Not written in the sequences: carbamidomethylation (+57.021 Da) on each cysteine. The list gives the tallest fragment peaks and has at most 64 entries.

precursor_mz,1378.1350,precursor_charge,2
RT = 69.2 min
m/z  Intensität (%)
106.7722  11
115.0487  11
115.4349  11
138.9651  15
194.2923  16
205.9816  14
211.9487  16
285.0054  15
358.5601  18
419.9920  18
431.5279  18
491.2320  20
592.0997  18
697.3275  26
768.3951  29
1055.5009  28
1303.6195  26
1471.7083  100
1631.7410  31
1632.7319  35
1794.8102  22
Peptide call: VVLTDGNDFYCPATFTADEISYTR
Confidence in the match: 90%
Other possibilities: none
Modifications: only the fixed ones
Precursor error: +2.6 ppm
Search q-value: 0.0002
Precursor neutral mass: 2754.255 Da
Marked peaks: y6 at 768.3951, y9 at 1055.5009, y11 at 1303.6195, y13 at 1471.7083, y14 at 1631.7410, y14 13C at 1632.7319, y15 at 1794.8102

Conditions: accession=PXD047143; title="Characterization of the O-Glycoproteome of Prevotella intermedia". The biological material was derived from Prevotella intermedia ATCC 25611 = DSM 20706. Sample details: strain: ATCC 25611. The sample was digested using trypsin. The spectra were recorded on Orbitrap Fusion Lumos.